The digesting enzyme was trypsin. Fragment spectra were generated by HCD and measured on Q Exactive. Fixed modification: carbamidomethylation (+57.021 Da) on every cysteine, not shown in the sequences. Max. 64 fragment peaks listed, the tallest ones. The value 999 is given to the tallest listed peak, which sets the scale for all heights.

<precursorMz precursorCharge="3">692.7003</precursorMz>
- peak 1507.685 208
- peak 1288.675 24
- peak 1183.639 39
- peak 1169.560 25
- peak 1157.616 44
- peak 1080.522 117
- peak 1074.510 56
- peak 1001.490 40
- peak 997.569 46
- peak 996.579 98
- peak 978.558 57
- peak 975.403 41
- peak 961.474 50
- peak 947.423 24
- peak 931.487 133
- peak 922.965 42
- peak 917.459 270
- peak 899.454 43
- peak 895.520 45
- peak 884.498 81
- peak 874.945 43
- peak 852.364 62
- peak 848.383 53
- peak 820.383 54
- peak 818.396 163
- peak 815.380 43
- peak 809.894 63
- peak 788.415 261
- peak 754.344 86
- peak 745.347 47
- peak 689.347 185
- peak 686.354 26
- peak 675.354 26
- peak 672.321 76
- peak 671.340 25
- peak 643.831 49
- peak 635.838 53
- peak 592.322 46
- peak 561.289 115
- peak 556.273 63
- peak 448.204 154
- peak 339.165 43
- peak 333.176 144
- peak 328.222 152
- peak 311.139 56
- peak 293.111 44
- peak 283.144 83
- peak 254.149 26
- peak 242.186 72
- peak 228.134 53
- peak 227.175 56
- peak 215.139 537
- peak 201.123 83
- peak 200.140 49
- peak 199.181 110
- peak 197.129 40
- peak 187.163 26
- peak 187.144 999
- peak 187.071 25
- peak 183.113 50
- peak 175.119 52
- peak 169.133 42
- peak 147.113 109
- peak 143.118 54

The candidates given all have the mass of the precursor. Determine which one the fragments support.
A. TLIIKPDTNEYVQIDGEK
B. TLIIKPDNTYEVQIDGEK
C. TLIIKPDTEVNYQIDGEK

B = TLIIKPDNTYEVQIDGEK. Matching the b and y ions to the spectrum gives 16 for A, 18 for B and 12 for C.

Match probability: 0.99
Assignments:
a2: 187.14
b2: 215.14
y8: 917.46
y7: 788.42
y13: 1507.69
y6: 689.35
y14²⁺: 818.40
y4: 448.20
b3: 328.22
y3: 333.18
y16²⁺: 931.49
y9: 1080.52
y5: 561.29
internal LI-CO: 199.18
y1: 147.11
b9: 996.58
y13²⁺: 754.34
y6-NH3: 672.32
internal IK: 242.19
b9-H2O: 978.56
internal LI: 227.18
internal VQ: 228.13
b11-H2O²⁺: 635.84
internal VQ-CO: 200.14
y13-H2O²⁺: 745.35
b8: 895.52
internal YE: 293.11
y15²⁺: 874.95
y8-H2O: 899.45
y16-NH3²⁺: 922.97
b2-H2O: 197.13
internal GE: 187.07
y6-H2O: 671.34
b11: 1288.68